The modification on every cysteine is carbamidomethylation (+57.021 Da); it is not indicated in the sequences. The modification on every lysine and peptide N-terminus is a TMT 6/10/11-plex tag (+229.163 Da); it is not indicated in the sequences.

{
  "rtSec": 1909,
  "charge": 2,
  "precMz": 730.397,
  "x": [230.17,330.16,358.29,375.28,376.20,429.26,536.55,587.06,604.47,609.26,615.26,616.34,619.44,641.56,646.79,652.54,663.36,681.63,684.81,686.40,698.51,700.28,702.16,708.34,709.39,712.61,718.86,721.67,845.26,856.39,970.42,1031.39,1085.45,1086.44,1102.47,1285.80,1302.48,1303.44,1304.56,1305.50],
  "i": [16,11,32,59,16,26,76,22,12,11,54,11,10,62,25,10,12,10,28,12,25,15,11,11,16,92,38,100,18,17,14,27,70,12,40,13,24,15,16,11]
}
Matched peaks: y3 +SLR at 375.28; y5 +ND at 604.47; y7 +IQ at 845.26; y8 +W at 1031.39; y9 +A at 1102.47; b1 +Q at 358.29; b2 +A at 429.26; b3 +W at 615.26; b5 +IQ at 856.39; b6 +N at 970.42; b7 +D at 1085.45; b9 +SL at 1285.80; a1 at 330.16; a4 at 700.28; parent-18^2 at 721.67; y3 iso1 at 376.20; b3 iso1 at 616.34; b7 iso1 at 1086.44
Top hit: QAWIQNDSLR (99%)
PTMs: only the fixed ones | Elemental formula: C61[13C]4H103N18[15N]O19 | Calculated monoisotopic mass: 1458.7782 Da | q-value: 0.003 | Organism: Homo sapiens | Residues whose order the peaks leave open: I4-Q5, S8-L9

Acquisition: organism=Homo sapiens. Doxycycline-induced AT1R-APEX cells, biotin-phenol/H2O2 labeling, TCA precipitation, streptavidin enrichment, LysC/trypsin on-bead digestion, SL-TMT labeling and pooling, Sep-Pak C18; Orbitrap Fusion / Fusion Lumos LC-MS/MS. Recorded for this sample: material: cells (streptavidin-enriched proximity-labeled proteins); genotype: doxycycline-inducible AT1R-APEX overexpression; extract: biotin-streptavidin enrichment; method: TMT multiplexed labeling, Orbitrap. Peptides were generated by digestion with trypsin. Frag. method: CID. The fragment scans are low resolution (about ±0.5 m/z).